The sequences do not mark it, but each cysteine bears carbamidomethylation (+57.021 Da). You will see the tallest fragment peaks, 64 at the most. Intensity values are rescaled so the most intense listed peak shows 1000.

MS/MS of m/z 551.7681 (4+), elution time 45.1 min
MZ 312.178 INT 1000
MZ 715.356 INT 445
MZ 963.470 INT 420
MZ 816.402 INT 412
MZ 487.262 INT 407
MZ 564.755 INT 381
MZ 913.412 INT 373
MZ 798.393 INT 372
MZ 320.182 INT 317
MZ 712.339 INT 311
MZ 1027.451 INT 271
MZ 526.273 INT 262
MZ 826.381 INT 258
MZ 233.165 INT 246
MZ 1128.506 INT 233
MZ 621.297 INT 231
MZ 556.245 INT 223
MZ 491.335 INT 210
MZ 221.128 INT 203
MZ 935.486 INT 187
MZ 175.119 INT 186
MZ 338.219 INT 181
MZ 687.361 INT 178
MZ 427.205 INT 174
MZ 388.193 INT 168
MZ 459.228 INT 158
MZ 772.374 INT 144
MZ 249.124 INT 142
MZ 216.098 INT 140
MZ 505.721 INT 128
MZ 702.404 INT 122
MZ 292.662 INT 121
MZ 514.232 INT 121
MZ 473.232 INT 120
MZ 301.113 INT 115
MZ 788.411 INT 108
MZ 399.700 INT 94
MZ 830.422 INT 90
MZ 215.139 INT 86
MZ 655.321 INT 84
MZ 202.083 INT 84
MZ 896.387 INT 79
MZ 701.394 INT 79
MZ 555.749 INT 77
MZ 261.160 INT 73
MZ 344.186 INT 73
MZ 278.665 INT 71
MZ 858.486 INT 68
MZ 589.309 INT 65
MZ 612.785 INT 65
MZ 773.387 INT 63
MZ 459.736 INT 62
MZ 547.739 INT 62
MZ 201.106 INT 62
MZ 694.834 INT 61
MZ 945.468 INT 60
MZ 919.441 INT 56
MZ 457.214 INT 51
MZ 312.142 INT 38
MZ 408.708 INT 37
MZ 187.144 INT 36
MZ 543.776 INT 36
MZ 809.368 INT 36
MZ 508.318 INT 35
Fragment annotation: y1 +R (175.119); y2 +H (312.178); y3 +D (427.205); y4 +V (526.273); y5 +E (655.321); y6 +G (712.339); y7 +N (826.381); y8 +S (913.412); y8^2 (457.214); y9 +N (1027.451); y9^2 (514.232); y10 +T (1128.506); y10^2 (564.755); y11^2 +I (621.297); y12^2 +F (694.834); b4 (388.193); b5 +V (487.262); b6^2 +P (292.662); b7 +M (715.356); b8 +T (816.402); b8^2 (408.708); b9 +F (963.470); b11^2 +IT (589.309); y8-NH3 (896.387); y9-NH3^2 (505.721); y10-H2O^2 (555.749); y10-NH3^2 (556.245); y11-NH3^2 (612.785); b8-H2O (798.393); b8-H2O^2 (399.700); b9-H2O (945.468); b9-H2O^2 (473.232); a7 (687.361); a8 (788.411); int IT-CO (187.144); int NS (202.083); int IT (215.139); int TN (216.098); int TF-CO (221.128); int FI-CO (233.165); int TF (249.124); int FI (261.160); int NGE (301.113)
Likeliest peptide: SGSRVPMTFITNSNGEVDHR (prob. 99%)
Mods: none | Theoretical neutral mass: 2203.0440 Da | Source protein: Zinc finger protein 281 (ZNF281, Q9Y2X9) | Species: Homo sapiens | Residues whose order the peaks leave open: S1-R4

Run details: Source organism: Homo sapiens. Conditions of this sample: strain: U2OS; treatment: hydroxyurea; time: 2 h; extract: His10-SUMO-2 conjugate purification (denaturing). The proteins had been digested by trypsin. Fragmentation type: HCD.